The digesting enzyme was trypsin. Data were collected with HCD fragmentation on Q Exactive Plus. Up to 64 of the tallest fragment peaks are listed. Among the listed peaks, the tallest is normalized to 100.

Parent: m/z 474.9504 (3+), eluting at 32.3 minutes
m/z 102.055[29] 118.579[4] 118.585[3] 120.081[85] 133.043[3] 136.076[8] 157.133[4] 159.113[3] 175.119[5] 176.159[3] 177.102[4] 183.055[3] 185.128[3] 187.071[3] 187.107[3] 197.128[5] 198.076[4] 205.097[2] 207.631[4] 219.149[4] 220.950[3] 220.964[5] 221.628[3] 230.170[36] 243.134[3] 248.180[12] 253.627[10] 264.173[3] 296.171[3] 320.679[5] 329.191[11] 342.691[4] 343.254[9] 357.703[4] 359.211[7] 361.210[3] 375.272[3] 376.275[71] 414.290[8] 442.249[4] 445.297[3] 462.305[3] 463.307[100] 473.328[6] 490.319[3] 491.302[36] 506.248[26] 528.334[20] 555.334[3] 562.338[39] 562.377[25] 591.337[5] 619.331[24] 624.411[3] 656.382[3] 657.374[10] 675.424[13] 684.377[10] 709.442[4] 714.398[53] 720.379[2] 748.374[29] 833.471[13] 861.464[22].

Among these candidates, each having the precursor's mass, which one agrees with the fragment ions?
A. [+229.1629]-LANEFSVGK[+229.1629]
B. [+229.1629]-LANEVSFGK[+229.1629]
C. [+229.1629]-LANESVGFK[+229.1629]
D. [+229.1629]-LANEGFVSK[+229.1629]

Select D ([+229.1629]-LANEGFVSK[+229.1629]). The b and y ions that match come to 5 for A, 5 for B, 5 for C and 10 for D.

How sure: 0.99
Peak assignments: imm. E (102.055), imm. F (120.081), VS-CO internal (159.113), GF-CO internal (177.102), EG internal (187.071), VS internal (187.107), GF internal (205.097), cleaved tag (230.170), b1 (343.254), y1 (376.275), b2 (414.290), y2-H2O (445.297), y2 (463.307), b3 (528.334), y3 (562.377), b4 (657.374), y4 (709.442), b5 (714.398), a6 (833.471), b6 (861.464)
Likely co-fragmented peptide: [+229.1629]-EM[+15.9949]LEIADK[+229.1629], 3+, precursor 474.94. Ions: y2 (491.302), b2 (506.248), y3 (562.338), b3 (619.331), y4 (675.424), b4 (748.374)